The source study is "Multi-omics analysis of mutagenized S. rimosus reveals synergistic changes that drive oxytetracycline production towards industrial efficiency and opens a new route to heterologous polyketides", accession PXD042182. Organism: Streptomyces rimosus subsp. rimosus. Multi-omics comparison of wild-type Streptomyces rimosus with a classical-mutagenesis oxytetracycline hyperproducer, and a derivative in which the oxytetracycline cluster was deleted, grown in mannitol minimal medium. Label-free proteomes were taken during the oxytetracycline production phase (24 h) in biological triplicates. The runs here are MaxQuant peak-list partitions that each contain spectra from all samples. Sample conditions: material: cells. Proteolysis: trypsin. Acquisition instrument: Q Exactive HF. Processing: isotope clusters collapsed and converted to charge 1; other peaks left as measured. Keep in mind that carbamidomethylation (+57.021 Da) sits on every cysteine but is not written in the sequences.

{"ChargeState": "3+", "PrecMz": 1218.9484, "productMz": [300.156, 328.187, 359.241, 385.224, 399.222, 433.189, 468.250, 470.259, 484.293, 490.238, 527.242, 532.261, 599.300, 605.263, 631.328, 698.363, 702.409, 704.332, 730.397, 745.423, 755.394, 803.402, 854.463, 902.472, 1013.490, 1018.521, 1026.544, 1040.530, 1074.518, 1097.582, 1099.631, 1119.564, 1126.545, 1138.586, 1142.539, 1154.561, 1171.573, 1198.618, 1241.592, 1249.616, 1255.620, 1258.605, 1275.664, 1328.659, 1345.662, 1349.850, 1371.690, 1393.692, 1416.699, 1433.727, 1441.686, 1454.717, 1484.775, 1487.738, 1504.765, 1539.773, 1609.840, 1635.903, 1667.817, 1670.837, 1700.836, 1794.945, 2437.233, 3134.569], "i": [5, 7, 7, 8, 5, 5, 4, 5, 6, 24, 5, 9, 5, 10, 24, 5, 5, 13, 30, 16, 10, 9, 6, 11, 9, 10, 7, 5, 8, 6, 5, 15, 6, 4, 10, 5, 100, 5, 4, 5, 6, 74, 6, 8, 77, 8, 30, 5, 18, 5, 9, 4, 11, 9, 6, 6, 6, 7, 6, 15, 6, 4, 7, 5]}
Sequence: VVWVM[Oxidation]VPAGAATQSTIDELGELLSPGDVVVDGGNSR
Est. probability: 99%
Could also be: nothing close
Formula: C158H256N42O55S
Precursor error: -0.4 ppm
Intensity explained: 54%
Cleavages seen: 17 of 35
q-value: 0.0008
From protein: 6-phosphogluconate dehydrogenase, decarboxylating (gnd, A0ABY3Z2N1)
Residues: 53-88
Precursor neutral mass: 3653.823 Da
Peak labels: 300.156 = ELG internal | 385.224 = b(3) | 433.189 = WVM[Oxidation] internal | 468.250 = PGDVV internal | 484.293 = b(4) | 490.238 = y(5) | 532.261 = VWVM[Oxidation] internal | 605.263 = y(6) | 631.328 = b(5) | 704.332 = y(7) | 730.397 = b(6) | 803.402 = y(8) | 902.472 = y(9) | 1026.544 = b(10) | 1074.518 = y(11) | 1097.582 = b(11) | 1171.573 = y(12) | 1258.605 = y(13) | 1371.690 = y(14) | 1454.717 = y(30)-17(2+) | 1484.775 = y(15) | 1609.840 = b(16)-18 | 1670.837 = y(17)